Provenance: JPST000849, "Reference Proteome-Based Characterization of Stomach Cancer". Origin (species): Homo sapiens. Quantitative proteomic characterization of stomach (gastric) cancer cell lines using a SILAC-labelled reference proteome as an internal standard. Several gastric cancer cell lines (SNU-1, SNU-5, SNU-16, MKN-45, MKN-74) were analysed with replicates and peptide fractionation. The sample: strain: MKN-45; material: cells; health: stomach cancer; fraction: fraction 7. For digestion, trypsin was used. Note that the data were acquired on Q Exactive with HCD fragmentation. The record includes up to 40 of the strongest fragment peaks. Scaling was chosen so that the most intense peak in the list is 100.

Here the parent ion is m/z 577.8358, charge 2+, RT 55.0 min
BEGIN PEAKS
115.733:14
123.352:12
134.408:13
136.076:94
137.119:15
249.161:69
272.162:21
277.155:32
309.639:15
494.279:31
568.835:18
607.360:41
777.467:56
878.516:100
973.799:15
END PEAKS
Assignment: LYTGLIQGQR[Label:13C(6)] - very likely
Mods: a heavy SILAC label on R10 | Error: +1.7 ppm | Intensity explained: 85% | Protein match: Methylmalonic aciduria type A protein, mitochondrial (MMAA, Q8IVH4) | Position in protein: 89-98 | Species: Homo sapiens | Residues the ladder does not order: L1-Y2, G4-L5, Q7-R10
Ions assigned:
m/z 494.279: y4
m/z 607.360: y5
m/z 777.467: y7
m/z 878.516: y8
m/z 277.155: b2
m/z 249.161: a2
m/z 568.835: precursor-H2O 2+
m/z 272.162: internal TGL
m/z 136.076: Y immonium